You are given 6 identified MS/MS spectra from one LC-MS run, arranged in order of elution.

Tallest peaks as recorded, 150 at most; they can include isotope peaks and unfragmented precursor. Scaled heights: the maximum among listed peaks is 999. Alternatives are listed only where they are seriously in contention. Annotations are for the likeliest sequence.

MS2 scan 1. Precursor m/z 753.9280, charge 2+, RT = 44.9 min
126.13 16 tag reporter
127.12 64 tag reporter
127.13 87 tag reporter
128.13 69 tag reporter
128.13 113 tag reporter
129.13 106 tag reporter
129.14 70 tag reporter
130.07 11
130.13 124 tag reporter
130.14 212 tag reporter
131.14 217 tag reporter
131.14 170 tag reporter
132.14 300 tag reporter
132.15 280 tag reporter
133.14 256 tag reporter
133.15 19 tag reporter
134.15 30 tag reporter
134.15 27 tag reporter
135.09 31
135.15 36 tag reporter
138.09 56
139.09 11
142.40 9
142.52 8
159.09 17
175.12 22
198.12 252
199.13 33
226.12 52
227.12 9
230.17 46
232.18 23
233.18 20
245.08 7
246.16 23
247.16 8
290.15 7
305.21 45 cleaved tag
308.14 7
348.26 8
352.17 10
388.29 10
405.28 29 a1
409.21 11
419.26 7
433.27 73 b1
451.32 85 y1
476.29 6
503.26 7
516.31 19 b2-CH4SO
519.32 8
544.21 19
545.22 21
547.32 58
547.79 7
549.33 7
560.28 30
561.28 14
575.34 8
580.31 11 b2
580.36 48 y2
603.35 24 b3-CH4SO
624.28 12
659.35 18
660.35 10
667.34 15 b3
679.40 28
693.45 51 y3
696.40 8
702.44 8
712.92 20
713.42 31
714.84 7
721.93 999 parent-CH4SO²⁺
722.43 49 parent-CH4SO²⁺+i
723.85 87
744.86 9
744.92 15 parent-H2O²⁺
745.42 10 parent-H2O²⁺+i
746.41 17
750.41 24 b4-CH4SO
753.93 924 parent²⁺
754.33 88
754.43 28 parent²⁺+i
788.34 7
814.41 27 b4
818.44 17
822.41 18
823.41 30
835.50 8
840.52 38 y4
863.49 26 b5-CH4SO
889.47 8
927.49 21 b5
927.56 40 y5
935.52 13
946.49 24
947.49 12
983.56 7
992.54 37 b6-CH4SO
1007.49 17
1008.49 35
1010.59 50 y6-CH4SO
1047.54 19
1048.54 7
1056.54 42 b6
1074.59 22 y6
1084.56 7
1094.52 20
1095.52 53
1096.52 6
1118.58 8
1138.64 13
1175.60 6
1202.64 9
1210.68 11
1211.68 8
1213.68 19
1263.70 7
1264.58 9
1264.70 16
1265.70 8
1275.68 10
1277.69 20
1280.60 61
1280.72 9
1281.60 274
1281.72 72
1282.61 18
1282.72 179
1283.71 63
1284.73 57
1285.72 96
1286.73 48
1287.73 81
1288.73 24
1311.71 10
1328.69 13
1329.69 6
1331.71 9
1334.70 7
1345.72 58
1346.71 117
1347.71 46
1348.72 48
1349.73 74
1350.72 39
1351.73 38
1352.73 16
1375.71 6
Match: (tmtpro)-QM(ox)SFLEK(tmtpro)
Confidence in the match: probable
Bonds covered: 6 of 6
Source protein: Ribosome quality control complex subunit TCF25 (Tcf25, Q8R3L2)
Stretches of unproven order: none

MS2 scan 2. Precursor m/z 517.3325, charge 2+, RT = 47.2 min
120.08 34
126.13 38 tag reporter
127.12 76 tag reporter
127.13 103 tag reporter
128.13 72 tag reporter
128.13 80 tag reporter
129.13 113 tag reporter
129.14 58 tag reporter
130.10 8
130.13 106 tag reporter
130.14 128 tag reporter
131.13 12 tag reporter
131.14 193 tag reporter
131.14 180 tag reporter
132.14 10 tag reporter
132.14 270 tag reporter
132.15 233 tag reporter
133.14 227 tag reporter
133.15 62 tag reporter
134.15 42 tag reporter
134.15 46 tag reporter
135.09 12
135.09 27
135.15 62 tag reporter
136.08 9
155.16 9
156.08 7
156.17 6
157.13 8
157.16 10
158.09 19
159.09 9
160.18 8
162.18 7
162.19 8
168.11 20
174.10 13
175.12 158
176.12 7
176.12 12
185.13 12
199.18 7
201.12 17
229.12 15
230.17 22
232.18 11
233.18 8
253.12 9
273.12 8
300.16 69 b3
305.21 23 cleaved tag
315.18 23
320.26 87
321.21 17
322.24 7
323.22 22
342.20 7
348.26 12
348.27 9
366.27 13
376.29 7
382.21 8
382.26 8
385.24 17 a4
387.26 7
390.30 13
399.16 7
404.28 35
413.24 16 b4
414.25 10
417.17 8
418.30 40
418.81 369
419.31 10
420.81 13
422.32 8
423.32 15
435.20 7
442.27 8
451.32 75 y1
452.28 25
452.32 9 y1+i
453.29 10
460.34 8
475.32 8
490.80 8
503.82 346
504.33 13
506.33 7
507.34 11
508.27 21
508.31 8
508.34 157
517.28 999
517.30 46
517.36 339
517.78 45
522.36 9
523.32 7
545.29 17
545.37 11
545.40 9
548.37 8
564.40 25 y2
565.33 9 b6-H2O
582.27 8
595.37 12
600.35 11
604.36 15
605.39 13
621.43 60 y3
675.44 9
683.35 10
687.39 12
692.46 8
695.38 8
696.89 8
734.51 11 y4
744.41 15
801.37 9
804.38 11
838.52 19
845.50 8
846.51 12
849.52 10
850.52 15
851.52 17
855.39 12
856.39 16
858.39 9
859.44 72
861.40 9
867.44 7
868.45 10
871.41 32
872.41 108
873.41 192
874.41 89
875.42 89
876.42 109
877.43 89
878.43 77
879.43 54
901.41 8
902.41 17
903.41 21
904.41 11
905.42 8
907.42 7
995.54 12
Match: (ac)-ASVLGIK(tmtpro)
Confidence in the match: probable
Bonds covered: 4 of 6
Source protein: Transmembrane 9 superfamily member (Tm9sf4, Q6IR25)
Stretches of unproven order: A1-V3

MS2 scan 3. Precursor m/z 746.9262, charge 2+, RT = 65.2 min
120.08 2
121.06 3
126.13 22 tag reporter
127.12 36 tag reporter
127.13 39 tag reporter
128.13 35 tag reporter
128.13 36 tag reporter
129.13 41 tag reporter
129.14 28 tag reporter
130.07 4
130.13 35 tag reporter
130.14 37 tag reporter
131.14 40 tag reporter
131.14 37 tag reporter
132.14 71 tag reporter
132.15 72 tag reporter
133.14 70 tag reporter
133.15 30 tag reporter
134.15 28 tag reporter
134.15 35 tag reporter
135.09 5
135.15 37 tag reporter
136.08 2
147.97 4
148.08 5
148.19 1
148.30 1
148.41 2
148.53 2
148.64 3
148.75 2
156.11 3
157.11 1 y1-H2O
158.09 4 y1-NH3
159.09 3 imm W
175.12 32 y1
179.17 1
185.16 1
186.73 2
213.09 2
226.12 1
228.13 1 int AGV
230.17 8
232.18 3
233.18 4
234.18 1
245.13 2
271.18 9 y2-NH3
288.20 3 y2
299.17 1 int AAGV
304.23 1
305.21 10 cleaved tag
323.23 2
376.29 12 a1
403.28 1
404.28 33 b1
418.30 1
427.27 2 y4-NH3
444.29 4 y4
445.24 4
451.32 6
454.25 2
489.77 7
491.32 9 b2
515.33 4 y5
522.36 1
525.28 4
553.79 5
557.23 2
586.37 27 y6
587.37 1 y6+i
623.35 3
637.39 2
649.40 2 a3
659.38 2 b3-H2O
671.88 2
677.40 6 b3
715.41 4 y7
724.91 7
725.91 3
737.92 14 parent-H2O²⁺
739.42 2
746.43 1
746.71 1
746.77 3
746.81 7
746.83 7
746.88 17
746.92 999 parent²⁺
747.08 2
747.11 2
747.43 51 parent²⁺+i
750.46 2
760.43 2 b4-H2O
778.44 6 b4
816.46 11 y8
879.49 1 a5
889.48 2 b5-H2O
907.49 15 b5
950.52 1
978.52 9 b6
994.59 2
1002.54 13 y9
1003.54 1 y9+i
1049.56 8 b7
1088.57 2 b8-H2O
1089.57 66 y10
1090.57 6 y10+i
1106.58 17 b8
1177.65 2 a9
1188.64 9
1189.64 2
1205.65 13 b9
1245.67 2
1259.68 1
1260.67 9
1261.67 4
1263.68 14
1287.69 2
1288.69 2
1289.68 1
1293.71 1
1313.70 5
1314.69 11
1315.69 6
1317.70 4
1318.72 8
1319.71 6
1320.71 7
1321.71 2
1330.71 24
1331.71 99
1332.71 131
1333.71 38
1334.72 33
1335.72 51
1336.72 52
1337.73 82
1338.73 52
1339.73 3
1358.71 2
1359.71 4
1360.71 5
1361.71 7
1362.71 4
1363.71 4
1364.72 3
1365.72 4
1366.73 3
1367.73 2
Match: (tmtpro)-VSWTEAAGVIR
Confidence in the match: confident
Bonds covered: 10 of 10
Source protein: Quinone oxidoreductase-like protein 1 (Cryzl1, Q921W4)
Stretches of unproven order: none

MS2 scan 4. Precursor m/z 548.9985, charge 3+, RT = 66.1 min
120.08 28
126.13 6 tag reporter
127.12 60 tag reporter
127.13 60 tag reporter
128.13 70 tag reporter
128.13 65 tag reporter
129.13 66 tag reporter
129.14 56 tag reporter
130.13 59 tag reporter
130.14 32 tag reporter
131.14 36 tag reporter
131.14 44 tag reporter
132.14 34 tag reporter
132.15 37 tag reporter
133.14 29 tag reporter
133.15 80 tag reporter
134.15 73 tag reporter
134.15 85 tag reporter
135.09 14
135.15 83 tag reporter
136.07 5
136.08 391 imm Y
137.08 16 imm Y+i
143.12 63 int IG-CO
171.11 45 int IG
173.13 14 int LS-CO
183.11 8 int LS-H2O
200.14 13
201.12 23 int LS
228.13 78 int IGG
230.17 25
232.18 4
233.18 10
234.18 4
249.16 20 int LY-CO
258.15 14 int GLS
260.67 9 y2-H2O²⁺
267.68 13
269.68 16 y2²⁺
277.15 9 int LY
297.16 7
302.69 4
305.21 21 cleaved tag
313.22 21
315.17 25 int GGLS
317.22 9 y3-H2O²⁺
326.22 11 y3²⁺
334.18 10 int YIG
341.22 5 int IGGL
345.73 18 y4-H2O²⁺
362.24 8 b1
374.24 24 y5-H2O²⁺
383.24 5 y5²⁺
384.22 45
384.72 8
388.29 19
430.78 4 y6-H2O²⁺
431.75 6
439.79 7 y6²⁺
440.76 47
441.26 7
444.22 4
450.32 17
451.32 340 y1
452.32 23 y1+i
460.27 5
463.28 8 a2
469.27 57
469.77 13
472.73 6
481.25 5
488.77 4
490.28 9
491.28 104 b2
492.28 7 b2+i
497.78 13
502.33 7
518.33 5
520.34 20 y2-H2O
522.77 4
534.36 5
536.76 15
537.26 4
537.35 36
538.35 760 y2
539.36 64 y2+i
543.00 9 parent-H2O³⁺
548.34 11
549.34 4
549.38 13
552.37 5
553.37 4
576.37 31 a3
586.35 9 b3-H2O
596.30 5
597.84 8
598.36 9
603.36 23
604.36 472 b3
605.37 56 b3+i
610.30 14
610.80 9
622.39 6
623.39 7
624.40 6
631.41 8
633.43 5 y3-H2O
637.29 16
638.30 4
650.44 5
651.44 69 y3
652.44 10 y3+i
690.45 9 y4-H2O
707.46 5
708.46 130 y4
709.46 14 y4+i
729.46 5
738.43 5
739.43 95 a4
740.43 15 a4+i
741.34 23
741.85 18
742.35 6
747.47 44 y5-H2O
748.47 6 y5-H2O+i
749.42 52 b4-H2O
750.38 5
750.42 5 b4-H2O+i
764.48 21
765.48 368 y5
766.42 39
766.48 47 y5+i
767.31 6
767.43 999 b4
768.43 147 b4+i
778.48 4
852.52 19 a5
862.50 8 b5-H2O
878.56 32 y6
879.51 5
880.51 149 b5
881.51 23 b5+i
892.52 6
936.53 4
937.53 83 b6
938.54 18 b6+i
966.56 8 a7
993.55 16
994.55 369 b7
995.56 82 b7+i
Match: (tmtpro)-GELYIGGLSK(tmtpro)
Confidence in the match: confident
Bonds covered: 9 of 9
Stretches of unproven order: none

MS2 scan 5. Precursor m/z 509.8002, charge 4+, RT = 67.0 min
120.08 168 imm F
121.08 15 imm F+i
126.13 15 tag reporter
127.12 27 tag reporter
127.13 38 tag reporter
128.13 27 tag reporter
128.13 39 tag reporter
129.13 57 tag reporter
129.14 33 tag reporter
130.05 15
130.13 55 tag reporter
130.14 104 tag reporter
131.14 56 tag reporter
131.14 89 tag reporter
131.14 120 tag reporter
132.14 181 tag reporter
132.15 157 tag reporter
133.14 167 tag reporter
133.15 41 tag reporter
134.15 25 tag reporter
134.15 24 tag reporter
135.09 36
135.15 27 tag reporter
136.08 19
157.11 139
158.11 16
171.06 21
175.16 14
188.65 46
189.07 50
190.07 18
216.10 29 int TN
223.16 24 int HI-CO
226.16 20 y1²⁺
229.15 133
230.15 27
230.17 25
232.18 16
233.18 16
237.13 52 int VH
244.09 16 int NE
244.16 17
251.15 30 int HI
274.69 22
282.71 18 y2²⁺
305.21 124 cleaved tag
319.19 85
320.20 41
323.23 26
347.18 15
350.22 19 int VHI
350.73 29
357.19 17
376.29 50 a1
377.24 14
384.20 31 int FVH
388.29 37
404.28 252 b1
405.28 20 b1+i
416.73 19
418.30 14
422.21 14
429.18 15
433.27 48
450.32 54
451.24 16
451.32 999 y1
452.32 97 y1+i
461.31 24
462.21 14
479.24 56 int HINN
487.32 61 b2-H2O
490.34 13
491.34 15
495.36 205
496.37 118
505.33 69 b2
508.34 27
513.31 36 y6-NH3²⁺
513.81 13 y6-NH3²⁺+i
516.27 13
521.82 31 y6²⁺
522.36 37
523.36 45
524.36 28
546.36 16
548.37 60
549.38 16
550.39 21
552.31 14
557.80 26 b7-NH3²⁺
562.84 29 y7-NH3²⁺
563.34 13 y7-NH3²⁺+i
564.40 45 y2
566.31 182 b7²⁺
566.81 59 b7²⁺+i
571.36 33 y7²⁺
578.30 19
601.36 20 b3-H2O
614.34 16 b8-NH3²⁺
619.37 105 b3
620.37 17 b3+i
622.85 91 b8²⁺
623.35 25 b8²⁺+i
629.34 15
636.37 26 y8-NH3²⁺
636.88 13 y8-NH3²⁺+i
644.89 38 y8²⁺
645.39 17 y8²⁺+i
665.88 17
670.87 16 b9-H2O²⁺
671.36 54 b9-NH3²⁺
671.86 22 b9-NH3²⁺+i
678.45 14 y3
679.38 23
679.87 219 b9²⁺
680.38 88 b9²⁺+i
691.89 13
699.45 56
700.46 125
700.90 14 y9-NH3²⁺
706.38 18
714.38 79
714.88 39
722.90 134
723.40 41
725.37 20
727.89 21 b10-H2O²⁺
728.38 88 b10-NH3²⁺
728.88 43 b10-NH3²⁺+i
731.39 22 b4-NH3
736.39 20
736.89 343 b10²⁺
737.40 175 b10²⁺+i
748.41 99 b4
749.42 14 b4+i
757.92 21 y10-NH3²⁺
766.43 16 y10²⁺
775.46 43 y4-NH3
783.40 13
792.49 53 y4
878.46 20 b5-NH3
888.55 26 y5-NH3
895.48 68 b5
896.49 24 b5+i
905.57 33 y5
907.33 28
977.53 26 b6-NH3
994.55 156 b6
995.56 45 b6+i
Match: (tmtpro)-VTNEFVHINNLK(tmtpro)
Confidence in the match: confident
Bonds covered: 11 of 11
Source protein: Serine/threonine-protein phosphatase 6 catalytic subunit (Ppp6c, Q9CQR6)
Stretches of unproven order: none

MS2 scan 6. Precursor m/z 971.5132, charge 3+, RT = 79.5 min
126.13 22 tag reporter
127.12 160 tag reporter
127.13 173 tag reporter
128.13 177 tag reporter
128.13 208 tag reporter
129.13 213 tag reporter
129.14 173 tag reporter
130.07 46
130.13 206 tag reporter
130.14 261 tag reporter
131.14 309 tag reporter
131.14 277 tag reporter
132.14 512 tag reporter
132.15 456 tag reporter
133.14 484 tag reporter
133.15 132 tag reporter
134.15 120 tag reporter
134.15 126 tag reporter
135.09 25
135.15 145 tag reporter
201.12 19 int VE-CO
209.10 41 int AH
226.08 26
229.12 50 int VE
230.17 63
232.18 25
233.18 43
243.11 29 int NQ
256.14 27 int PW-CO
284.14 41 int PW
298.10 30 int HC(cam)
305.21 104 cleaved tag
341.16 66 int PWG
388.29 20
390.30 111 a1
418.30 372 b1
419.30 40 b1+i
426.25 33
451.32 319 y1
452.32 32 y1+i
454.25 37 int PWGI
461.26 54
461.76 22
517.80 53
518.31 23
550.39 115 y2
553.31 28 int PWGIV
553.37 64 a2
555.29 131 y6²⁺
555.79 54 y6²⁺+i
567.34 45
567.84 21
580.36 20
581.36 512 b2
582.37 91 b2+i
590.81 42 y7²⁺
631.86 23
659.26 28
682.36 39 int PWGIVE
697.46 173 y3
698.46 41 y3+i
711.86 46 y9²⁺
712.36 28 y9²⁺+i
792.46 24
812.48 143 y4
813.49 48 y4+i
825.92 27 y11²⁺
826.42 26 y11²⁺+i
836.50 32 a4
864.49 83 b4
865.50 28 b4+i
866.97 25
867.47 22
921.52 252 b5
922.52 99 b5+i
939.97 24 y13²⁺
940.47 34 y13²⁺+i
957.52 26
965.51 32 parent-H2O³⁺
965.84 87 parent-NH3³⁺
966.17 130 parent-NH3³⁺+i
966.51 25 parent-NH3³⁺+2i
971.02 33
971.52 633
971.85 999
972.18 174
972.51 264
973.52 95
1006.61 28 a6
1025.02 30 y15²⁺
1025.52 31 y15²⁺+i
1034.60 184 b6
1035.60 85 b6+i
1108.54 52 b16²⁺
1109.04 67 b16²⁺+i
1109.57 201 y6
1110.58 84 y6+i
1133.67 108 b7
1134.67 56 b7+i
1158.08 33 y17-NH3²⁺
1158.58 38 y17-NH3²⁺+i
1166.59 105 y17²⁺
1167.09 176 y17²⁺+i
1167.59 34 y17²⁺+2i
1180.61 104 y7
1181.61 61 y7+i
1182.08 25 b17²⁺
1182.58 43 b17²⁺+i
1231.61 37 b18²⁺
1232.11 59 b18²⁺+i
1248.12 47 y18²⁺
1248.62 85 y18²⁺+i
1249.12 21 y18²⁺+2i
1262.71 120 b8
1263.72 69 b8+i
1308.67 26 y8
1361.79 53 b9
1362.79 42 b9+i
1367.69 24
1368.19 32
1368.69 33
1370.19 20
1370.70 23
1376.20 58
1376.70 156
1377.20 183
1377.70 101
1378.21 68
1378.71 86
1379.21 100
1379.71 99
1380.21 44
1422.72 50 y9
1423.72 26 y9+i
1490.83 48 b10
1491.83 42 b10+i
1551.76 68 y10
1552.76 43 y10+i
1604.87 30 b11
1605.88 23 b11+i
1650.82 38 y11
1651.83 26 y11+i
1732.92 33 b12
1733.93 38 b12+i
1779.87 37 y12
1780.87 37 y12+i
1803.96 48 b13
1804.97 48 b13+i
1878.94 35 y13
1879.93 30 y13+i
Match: (tmtpro)-LYPWGIVEVENQAHC(cam)DFVK(tmtpro)
Confidence in the match: confident
Bonds covered: 16 of 18
Stretches of unproven order: P3-W4, H14-C15

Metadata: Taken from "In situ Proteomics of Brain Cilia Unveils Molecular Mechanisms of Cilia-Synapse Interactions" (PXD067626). Sample species: Mus musculus. The sample: extract: streptavidin-enriched biotinylated proteins; fraction: fraction 8. Digestion was done with trypsin. The peptide ions were fragmented by HCD.